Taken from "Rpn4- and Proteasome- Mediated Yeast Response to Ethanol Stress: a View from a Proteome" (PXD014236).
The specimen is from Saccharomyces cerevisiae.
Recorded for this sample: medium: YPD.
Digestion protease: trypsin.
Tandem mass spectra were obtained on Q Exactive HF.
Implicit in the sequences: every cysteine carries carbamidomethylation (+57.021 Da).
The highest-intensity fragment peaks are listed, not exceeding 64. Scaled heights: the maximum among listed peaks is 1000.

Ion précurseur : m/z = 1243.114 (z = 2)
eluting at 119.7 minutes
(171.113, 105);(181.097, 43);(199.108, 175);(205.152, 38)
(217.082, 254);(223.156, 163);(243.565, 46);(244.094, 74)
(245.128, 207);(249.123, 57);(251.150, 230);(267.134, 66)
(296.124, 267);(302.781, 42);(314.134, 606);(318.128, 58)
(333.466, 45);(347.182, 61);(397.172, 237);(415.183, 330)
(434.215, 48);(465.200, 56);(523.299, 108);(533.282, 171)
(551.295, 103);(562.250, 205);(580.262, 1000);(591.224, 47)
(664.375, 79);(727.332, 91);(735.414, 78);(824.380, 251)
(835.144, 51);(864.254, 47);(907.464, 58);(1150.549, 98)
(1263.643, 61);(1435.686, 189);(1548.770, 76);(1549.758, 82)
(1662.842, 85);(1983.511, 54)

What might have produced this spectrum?
HINSVLAGDQDIGDLLPFPTDTF (confidence 0.99)

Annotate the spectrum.
int IG = 171.113 | int PT-H2O = 181.097 | int PT = 199.108 | int TD = 217.082 | a2 = 223.156 | int DQ = 244.094 | int PF = 245.128 | y2-H2O = 249.123 | b2 = 251.150 | y2 = 267.134 | int PTD-H2O = 296.124 | int PTD = 314.134 | int TDT = 318.128 | b3-H2O = 347.182 | int PTDT = 415.183 | b4-H2O = 434.215 | y4-H2O = 465.200 | a5 = 523.299 | b5-H2O = 533.282 | b5 = 551.295 | y5-H2O = 562.250 | y5 = 580.262 | b6 = 664.375 | y6 = 727.332 | b7 = 735.414 | y7 = 824.380 | b9 = 907.464 | b11 = 1150.549 | b12 = 1263.643 | b14 = 1435.686 | b15 = 1548.770